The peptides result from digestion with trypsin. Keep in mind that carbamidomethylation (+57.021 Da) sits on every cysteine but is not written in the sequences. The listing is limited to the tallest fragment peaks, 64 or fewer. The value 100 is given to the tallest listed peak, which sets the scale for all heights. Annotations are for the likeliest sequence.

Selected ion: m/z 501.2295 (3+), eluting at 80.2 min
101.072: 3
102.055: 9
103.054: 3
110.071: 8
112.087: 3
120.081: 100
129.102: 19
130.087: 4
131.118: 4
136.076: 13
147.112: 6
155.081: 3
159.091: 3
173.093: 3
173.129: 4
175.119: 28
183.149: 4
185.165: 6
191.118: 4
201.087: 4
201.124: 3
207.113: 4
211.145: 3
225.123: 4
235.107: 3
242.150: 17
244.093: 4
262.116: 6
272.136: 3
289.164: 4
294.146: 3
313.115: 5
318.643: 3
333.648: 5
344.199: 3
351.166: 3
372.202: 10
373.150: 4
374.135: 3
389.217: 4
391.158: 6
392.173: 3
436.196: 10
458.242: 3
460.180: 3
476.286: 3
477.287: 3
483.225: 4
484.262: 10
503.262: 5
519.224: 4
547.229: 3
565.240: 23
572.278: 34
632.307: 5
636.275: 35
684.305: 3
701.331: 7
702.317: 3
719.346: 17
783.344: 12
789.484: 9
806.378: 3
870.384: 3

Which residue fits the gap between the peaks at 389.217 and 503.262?
The step is 114.045; asparagine (N) has residue mass 114.043 and matches it.

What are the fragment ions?
175.119 is y1 | 289.164 is y2 | 436.196 is y3 | 565.240 is y4 | 636.275 is y5 | 318.643 is y5^2 | 783.344 is y6 | 392.173 is y6^2 | 870.384 is y7 | 242.150 is b2 | 389.217 is b3 | 503.262 is b4 | 632.307 is b5 | 719.346 is b6 | 272.136 is y2-NH3 | 372.202 is y3-CH4SO | 547.229 is y4-H2O | 572.278 is y5-CH4SO | 806.378 is y7-CH4SO | 225.123 is b2-NH3 | 701.331 is b6-H2O | 702.317 is b6-NH3 | 173.093 is internal AE-CO | 201.087 is internal AE | 207.113 is internal SF-CO | 235.107 is internal SF | 244.093 is internal NE | 262.116 is internal FN | 373.150 is internal FNE-H2O | 391.158 is internal FNE | 519.224 is internal QFNE | 101.072 is immonium Q | 102.055 is immonium E | 112.087 is immonium R-NH3 | 120.081 is immonium F

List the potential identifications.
{"IQFNESFAEM(+15.99)NR": "99%"}